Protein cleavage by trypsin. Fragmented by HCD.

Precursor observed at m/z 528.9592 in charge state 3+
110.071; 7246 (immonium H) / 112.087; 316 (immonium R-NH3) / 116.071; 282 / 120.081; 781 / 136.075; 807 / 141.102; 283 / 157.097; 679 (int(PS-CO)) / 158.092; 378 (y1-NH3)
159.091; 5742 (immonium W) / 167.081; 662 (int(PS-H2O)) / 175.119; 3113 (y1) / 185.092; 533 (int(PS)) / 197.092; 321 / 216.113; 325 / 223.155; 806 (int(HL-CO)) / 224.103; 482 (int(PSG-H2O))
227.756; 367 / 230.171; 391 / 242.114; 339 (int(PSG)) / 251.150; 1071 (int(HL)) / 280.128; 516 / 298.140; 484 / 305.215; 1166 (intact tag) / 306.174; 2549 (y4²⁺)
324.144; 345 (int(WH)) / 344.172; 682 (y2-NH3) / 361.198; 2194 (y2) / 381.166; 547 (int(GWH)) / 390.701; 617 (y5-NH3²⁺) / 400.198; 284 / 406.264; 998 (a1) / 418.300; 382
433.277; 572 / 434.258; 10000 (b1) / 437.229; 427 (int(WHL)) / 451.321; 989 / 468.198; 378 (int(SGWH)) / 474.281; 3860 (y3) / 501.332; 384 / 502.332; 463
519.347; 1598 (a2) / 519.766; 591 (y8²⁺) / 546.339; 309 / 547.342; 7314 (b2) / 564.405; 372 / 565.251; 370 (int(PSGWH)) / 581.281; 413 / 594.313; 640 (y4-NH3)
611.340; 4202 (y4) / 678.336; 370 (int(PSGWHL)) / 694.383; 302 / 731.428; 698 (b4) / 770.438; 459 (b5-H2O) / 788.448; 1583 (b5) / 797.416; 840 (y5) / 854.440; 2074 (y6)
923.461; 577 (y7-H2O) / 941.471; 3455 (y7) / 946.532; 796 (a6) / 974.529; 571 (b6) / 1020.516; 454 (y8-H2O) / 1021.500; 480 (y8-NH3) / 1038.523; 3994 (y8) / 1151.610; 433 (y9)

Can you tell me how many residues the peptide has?
Its length is 10 residues.

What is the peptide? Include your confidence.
{"[+304.2071]-EIPSGWHLWR": "very high"}

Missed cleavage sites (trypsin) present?
None present.